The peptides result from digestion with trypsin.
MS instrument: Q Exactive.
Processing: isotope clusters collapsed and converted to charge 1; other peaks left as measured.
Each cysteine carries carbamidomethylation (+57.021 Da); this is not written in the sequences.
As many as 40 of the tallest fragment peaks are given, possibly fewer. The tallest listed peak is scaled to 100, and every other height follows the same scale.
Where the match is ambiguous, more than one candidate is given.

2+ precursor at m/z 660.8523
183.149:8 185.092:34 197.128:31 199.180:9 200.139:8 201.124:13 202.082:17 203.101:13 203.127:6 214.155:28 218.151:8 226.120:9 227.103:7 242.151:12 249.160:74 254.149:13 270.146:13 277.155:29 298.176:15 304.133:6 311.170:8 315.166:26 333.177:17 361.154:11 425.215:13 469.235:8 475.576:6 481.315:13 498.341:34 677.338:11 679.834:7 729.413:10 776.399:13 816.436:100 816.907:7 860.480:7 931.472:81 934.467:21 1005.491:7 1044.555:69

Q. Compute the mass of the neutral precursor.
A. By the relation M = (m/z − 1.00728) × 2, M is 1319.690 Da.

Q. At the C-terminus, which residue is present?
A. It is arginine (R).

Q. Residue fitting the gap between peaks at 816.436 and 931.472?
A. That is a gap of 115.036, so it matches aspartate (D) (residue mass 115.027).

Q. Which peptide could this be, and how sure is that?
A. {"YLLDSCAPLLR": "99%"}

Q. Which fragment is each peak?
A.
- 249.160: a2
- 277.155: b2
- 481.315: y4-NH3
- 498.341: y4
- 729.413: y6
- 816.436: y7
- 931.472: y8
- 1044.555: y9

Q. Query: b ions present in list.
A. b2.

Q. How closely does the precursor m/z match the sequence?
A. Calculated m/z 660.8527 implies an error of -0.5 ppm.

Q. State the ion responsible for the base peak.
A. The peak at m/z 816.436 is assigned to y7, which represents the last 7 residues (SCAPLLR), charge 1+.

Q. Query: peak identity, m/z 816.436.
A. That's y7 at m/z 816.436, in other words the last 7 residues (SCAPLLR), charge 1+.